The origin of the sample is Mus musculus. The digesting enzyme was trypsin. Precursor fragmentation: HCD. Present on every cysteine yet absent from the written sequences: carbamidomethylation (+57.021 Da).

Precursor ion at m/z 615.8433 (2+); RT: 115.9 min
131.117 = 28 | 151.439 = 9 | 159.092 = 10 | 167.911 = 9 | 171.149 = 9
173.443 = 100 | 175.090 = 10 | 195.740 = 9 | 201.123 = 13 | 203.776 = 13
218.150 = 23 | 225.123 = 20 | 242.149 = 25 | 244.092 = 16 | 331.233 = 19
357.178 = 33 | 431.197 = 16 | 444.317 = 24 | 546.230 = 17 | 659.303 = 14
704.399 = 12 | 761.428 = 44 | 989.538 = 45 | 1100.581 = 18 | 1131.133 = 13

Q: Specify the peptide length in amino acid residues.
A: A total of 11 residues.

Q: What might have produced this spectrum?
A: LQDLGMELLAK
Confidence: almost certain
Alternative assignments: none

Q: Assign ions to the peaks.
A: 218.150 -> y2 | 331.233 -> y3 | 444.317 -> y4 | 704.399 -> y6 | 761.428 -> y7 | 989.538 -> y9 | 242.149 -> b2 | 357.178 -> b3 | 201.123 -> y2-NH3 | 225.123 -> b2-NH3 | 244.092 -> int(QD) | 431.197 -> int(LGME)

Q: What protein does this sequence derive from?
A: E3 ubiquitin-protein ligase TRIM37 (Trim37, Q6PCX9), residues 733 to 743.

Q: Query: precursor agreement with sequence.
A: Error in ppm: +2.5 (calculated m/z 615.8418).